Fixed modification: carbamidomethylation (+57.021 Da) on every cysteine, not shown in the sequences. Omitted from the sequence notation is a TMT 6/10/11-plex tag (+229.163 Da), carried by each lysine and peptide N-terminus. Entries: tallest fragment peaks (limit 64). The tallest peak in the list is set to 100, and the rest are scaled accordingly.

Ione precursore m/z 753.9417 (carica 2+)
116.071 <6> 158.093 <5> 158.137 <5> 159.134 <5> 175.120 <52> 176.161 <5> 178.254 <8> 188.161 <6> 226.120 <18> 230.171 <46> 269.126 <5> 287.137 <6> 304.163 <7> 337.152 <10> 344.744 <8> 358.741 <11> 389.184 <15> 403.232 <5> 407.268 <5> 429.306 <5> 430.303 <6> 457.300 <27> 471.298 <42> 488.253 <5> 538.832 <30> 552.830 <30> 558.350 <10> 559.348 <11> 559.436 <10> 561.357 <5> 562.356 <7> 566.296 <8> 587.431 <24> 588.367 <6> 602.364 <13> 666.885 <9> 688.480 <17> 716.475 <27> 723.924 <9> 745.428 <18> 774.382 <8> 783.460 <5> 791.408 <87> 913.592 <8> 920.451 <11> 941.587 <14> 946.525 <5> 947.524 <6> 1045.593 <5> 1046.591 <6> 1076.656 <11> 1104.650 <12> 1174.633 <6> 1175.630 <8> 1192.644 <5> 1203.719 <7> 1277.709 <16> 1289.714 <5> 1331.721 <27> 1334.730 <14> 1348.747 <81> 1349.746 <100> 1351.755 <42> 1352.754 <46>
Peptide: KEPQYVER, 99%
Modified residues: only the fixed ones
Precursor error: +5.4 ppm
Bonds covered: 6 of 7
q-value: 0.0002
Organism: Desulfitobacterium hafniense
Residues the ladder does not order: P3-Q4
Assigned peaks: {"y1-NH3": 158.09, "y1": 175.12, "cleaved tag": 230.17, "y2-NH3": 287.14, "y2": 304.16, "int(PQY)": 389.18, "y3": 403.23, "b4(2+)": 471.30, "int(PQYV)": 488.25, "b5(2+)": 552.83, "a1": 559.44, "y4": 566.30, "b1": 587.43, "b6(2+)": 602.36, "b7(2+)": 666.89, "a2": 688.48, "b2": 716.48, "precursor-NH3(2+)": 745.43, "y6-NH3": 774.38, "y6": 791.41, "a4": 913.59, "y7": 920.45, "b4": 941.59, "a5": 1076.66, "b5": 1104.65, "b6": 1203.72}

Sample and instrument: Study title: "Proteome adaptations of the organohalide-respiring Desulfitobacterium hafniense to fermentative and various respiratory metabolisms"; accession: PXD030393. Source organism: Desulfitobacterium hafniense DCB-2. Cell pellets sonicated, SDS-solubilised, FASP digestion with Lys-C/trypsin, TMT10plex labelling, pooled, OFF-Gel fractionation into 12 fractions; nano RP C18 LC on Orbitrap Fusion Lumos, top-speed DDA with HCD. The sample: strain: DCB-2; material: cells; extract: OFF-Gel peptide fraction; fraction: 07. Cleavage enzyme: trypsin. Instrument and fragmentation method: Orbitrap Fusion Lumos, HCD.